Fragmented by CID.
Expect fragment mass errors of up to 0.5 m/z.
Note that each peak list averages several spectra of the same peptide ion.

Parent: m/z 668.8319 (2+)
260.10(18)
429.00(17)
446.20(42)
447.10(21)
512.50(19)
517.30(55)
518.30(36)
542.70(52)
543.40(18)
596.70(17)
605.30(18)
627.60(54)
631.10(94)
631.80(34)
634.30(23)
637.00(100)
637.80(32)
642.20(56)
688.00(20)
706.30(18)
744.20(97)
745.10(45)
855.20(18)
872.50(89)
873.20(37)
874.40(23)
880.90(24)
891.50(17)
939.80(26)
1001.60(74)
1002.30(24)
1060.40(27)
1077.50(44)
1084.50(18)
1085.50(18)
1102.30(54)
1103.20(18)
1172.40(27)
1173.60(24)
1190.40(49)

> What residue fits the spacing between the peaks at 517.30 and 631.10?
The observed gap, 113.80, agrees with the residue mass of asparagine (N), 114.04.

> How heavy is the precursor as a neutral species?
Evaluating 2 × (m/z − 1.00728) gives 1335.649 Da.

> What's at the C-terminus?
The residue is lysine (K).

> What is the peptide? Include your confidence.
M[Oxidation]STEQLNAWIK
Certainty: very high

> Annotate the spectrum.
260.10: y2
446.20: y3
517.30: y4
631.10: y5
744.20: y6
872.50: y7
1001.60: y8
1102.30: y9
706.30: b6
891.50: b8
1077.50: b9
1190.40: b10
1084.50: y9-H2O
1060.40: b9-NH3
1172.40: b10-H2O
745.10: y6 13C
1103.20: y9 13C
1173.60: b10-H2O 13C

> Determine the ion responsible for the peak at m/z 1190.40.
You are looking at b10 at m/z 1190.40, which corresponds to the first 10 residues (MSTEQLNAWI), charge 1+.

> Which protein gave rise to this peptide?
Thiosulfate sulfurtransferase YnjE (ynjE, P78067), residues 79 to 89.

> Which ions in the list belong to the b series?
b6, b8, b9 and b10.